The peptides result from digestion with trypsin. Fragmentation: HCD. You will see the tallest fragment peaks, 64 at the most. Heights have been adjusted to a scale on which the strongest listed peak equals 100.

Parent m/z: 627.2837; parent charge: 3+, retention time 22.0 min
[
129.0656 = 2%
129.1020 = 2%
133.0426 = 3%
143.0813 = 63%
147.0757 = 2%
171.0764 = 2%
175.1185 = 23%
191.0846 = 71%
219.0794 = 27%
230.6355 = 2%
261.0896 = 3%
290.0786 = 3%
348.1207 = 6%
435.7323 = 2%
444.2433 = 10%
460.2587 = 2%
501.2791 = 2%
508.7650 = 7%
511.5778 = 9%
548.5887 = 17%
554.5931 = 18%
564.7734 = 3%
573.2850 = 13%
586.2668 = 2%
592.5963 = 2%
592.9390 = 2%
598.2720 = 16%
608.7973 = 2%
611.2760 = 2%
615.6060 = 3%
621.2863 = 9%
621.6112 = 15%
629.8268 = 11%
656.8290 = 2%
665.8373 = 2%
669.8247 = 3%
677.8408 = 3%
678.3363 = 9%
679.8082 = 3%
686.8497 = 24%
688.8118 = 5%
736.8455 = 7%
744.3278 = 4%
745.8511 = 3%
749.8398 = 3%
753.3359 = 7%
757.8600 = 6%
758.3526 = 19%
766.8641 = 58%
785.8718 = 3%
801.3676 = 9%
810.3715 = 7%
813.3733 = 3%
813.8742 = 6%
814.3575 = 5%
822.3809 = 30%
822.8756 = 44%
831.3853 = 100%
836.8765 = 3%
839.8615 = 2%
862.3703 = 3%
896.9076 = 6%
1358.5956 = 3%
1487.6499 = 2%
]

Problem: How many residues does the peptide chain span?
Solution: A total of 15 residues.

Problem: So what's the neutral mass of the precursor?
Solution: It comes to 1878.829 Da, via (m/z − 1.00728) × 3.

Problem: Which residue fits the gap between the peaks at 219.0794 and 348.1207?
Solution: That is a gap of 129.0413, so it matches glutamate (E) (residue mass 129.0426).

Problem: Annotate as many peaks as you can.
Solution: {"y13^2": 831.3853, "a2": 191.0846, "y12^2": 766.8641, "y13-NH3^2": 822.8756, "y13-H2O^2": 822.3809, "b2": 219.0794, "y11^2": 686.8497, "y1": 175.1185, "y12-NH3^2": 758.3526, "y13^3": 554.5931, "y14^3": 598.2720, "precursor-NH3^3": 621.6112, "y9^2": 573.2850, "y10^2": 629.8268, "y7^2": 444.2433, "y12^3": 511.5778, "precursor-H2O^3": 621.2863, "y11-NH3^2": 678.3363, "y8^2": 508.7650, "b3": 348.1207, "y12-H2O^2": 757.8600, "y14^2": 896.9076, "y9-NH3^2": 564.7734, "immonium C(cam)": 133.0426, "y11-H2O^2": 677.8408, "internal EC(cam)": 290.0786, "internal ME": 261.0896, "y3": 460.2587, "y3^2": 230.6355, "y7-NH3^2": 435.7323}

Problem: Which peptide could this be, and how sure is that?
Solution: SMEC(cam)NLEEARAERER
Reliability: near certain, 99%
Alternatives: none